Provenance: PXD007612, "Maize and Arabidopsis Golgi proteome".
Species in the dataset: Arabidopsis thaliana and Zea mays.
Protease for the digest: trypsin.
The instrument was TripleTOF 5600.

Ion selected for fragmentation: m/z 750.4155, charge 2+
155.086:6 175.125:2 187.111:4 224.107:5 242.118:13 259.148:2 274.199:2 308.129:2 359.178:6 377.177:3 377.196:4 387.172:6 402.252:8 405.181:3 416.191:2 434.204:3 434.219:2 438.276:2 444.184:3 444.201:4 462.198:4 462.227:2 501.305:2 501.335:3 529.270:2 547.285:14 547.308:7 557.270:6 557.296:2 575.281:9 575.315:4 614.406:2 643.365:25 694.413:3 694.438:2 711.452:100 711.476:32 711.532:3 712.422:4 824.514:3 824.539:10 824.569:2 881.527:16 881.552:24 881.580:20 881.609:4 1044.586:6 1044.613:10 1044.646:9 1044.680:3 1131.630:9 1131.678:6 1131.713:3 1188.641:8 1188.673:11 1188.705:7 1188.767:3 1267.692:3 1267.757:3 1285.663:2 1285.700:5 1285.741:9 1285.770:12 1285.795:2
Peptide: DVPGSYGLPLVGAVR
Confidence: 99%
Alternatives: none
PTMs: none
Chemical formula: C68H110N18O20
Monoisotopic mass: 1498.8144 Da
Mass error: +1.4 ppm
Bonds covered: 11 of 14
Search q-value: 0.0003
Measured neutral mass: 1498.816 Da
Order not fixed by the main ion series: D1-V2, G12-V14
What each peak is:
175.125,y1
402.252,y4
501.305,y5
614.406,y6
711.452,y7
824.539,y8
881.552,y9
1044.613,y10
1131.630,y11
1188.673,y12
1285.741,y13
643.365,y13^2+
694.413,y7-NH3
1267.692,y13-H2O
187.111,a2
224.107,int PGS-H2O
242.118,int PGS
308.129,int GSY
405.181,int PGSY
438.276,int PLVGA
462.198,int PGSYG
575.281,int PGSYGL